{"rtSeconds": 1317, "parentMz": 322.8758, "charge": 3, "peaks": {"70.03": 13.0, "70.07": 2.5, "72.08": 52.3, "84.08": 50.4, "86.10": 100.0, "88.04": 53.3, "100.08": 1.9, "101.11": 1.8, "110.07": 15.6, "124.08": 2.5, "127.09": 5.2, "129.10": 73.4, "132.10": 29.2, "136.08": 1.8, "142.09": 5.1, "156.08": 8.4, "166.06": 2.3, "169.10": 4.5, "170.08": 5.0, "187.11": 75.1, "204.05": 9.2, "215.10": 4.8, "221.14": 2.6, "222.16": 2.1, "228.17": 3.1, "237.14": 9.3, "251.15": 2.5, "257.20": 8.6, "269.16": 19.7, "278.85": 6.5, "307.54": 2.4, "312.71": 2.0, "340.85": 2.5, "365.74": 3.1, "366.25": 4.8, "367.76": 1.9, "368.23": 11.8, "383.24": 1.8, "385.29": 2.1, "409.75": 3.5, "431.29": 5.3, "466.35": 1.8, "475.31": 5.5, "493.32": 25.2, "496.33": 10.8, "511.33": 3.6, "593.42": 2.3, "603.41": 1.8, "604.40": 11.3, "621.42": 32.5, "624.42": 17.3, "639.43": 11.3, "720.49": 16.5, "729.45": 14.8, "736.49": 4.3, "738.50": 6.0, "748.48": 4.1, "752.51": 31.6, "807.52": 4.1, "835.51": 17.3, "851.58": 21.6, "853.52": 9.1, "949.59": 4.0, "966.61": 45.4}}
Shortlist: {"DVKKKVHL": "99%"}
Modified residues: none; Theoretical neutral mass: 965.6022 Da; Explained intensity: 68%; Backbone bonds with an ion: 7 of 7; Protein: DNA primase small subunit (PRIM1, P49642); Location: 197-204; Taxon: Homo sapiens; Neutral mass: 965.606 Da; Residues whose order the peaks leave open: none
Peak assignments: 72.08 -> Imm-V, 84.08 -> Imm-K-NH3, 86.10 -> Imm-L/I, 88.04 -> a1, 101.11 -> Imm-K, 110.07 -> Imm-H, 132.10 -> y1, 187.11 -> a2, 215.10 -> b2, 228.17 -> VK internal, 237.14 -> VH internal, 251.15 -> y2-H2O, 257.20 -> KK internal, 269.16 -> y2, 312.71 -> y5^2, 368.23 -> y3, 385.29 -> KKK internal, 409.75 -> b7-NH3^2, 493.32 -> KKVH internal, 496.33 -> y4, 624.42 -> y5, 752.51 -> y6, 807.52 -> a7, 835.51 -> b7, 851.58 -> y7, 966.61 -> precursor

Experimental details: The sample originates from Homo sapiens. Sample conditions: extract: MHC class I immunoprecipitated peptides. Take into account that no protease digestion was applied to these peptides. Spectra were acquired on orbitrap.